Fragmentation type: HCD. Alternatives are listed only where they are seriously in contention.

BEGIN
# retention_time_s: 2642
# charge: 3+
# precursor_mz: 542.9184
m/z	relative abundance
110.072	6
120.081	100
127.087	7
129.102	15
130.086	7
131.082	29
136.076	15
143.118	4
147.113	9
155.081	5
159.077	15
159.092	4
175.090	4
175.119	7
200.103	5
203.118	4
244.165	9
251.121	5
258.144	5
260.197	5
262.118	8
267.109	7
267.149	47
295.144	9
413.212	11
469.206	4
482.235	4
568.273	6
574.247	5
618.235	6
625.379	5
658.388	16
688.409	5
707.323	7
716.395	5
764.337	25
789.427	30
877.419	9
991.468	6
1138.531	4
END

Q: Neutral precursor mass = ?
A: Multiplying (m/z − 1.00728) by 3 gives a neutral mass of 1625.733 Da.

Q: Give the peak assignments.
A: 147.11 (y(1)), 413.21 (y(3)), 707.32 (y(5)), 764.34 (y(6)), 877.42 (y(7)), 991.47 (y(8)), 1138.53 (y(9)), 159.08 (b(2)), 129.10 (y(1)-H2O), 130.09 (y(1)-NH3), 258.14 (y(2)-H2O), 131.08 (a(2)), 200.10 (int(AQ)), 262.12 (int(FN)), 267.11 (int(HE)), 110.07 (immonium H), 120.08 (immonium F), 136.08 (immonium Y)

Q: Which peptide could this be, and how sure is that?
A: SAQAMFNLGYMHEK
How sure: near certain